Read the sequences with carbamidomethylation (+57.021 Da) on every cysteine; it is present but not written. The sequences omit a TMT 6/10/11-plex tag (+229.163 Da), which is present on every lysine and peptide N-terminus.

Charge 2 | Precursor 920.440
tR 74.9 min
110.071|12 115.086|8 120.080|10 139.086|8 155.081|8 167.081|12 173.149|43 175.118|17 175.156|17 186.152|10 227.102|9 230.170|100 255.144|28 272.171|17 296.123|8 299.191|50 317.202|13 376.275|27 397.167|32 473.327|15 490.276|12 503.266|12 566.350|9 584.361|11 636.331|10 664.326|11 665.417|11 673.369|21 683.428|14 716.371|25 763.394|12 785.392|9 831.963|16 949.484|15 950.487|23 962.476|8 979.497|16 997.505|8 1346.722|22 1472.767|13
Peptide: S(+79.97)PGLVPPS(+79.97)PEFAPR - 0.99
Theoretical neutral mass: 1838.8572 Da
Explained intensity: 47%
Cleavages seen: 7 of 13
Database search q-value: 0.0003
Measured neutral mass: 1838.865 Da
Residues whose order the peaks leave open: P2-L4, P6-S8, P9-E10, F11-A12
Peaks accounted for:
y1 +R: 175.118
y2 +P: 272.171
y4 +FA: 490.276
y6 +PE: 716.371
b1 +S(+79.97): 397.167
b4 +PGL: 664.326
b5 +V: 763.394
y2-NH3: 255.144
y7-H3PO4: 785.392
y9-H3PO4: 979.497
y13-H3PO4++: 673.369
b4-H3PO4: 566.350
b5-H3PO4: 665.417
a4: 636.331
imm(F): 120.080
cleaved tag: 230.170

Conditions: Source species: Homo sapiens. Tryptic phosphopeptides enriched by Fe(III)-IMAC, TMT 10-plex labeled, mixed, high pH C18 fractionated; nano LC-MS/MS on Q Exactive, MS2-based TMT quantitation. Recorded for this sample: material: biliary tract cancer cells; strain: KKU-100; time: 15 min; extract: Fe(III)-IMAC phosphopeptide enrichment. Proteolysis: trypsin. Recorded on Q Exactive.